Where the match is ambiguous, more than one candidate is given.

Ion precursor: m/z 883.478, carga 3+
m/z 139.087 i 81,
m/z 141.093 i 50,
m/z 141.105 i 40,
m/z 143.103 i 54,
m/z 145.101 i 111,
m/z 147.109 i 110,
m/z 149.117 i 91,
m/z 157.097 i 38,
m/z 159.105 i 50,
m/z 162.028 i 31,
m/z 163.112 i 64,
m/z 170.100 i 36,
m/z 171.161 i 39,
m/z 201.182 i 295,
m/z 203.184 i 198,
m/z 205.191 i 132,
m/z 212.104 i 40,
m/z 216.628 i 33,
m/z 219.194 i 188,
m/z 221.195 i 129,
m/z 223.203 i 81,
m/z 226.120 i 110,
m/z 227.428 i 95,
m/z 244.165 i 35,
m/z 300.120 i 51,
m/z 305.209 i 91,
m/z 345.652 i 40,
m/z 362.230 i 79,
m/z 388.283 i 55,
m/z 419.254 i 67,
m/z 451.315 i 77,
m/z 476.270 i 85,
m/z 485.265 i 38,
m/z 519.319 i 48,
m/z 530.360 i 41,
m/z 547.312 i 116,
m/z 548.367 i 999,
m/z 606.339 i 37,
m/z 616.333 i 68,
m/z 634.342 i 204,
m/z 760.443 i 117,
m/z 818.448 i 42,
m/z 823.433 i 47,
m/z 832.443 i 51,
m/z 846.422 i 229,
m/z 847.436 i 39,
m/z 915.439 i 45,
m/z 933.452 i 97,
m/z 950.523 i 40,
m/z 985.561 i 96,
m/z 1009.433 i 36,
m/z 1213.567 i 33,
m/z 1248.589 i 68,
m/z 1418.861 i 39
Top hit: [+304.2054]-GGGASPDSPNSK[+304.2054]PQPDPK[+304.2054] 99%
Backbone bonds with an ion: 11 of 17 | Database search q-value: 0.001 | Order not fixed by the main ion series: P6-D7, P9-K12, P13-Q14, P15-D16
What each peak is: 212.104 is internal PN | 305.209 is tag ion | 362.230 is b1 | 419.254 is b2 | 451.315 is y1 | 476.270 is b3 | 519.319 is a4 | 530.360 is y2-H2O | 547.312 is b4 | 548.367 is y2 | 616.333 is b5-H2O | 634.342 is b5 | 760.443 is y4 | 823.433 is b12-H2O++ | 832.443 is b12++ | 846.422 is b7 | 915.439 is b8-H2O | 933.452 is b8 | 950.523 is y12-H2O++ | 985.561 is y6 | 1213.567 is b11-H2O

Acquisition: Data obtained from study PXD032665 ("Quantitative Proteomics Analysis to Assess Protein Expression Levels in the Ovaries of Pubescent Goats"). Sample source (organism): Capra hircus. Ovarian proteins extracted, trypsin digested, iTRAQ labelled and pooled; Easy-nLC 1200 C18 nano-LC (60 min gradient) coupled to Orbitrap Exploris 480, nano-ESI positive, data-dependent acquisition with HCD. Conditions of this sample: strain: Anhui white goat; material: ovary; itraq mix: prepubertal and pubertal ovaries. Enzyme: trypsin.